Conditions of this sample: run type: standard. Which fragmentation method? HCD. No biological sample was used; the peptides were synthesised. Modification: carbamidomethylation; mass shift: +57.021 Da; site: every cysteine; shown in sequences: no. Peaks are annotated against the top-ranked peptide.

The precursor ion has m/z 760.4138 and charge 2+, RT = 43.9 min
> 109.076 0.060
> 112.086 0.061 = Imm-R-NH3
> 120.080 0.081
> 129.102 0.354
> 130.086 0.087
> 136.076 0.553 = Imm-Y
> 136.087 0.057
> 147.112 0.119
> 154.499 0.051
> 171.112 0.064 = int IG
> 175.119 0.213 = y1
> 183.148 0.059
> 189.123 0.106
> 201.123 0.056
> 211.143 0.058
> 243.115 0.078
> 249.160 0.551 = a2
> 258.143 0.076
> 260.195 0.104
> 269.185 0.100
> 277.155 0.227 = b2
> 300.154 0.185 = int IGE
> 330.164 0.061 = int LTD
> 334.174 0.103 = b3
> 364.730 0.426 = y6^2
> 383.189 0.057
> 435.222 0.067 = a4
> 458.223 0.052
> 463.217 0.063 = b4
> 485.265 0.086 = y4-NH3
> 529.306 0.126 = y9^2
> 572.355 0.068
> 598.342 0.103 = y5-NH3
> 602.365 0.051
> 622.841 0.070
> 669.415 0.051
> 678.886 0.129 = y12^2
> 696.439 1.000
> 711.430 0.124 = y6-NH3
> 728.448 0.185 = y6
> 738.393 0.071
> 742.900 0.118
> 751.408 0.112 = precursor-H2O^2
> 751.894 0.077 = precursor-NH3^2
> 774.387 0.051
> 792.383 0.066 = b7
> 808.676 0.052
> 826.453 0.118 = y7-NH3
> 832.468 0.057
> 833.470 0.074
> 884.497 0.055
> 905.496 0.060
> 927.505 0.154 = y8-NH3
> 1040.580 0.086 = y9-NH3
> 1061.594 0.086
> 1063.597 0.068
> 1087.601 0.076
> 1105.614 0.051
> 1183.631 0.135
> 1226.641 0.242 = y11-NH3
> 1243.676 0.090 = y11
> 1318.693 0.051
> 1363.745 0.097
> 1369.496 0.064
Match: YIGELTDLLNRGR
ID confidence: 0.99
Close rivals: none
Mods: none | Elemental formula: C66H110N20O21 | Calculated mass: 1518.8154 Da | Matched intensity: 52% | Precursor neutral mass: 1518.813 Da | Order not shown by the fragments: L5-D7, L8-G12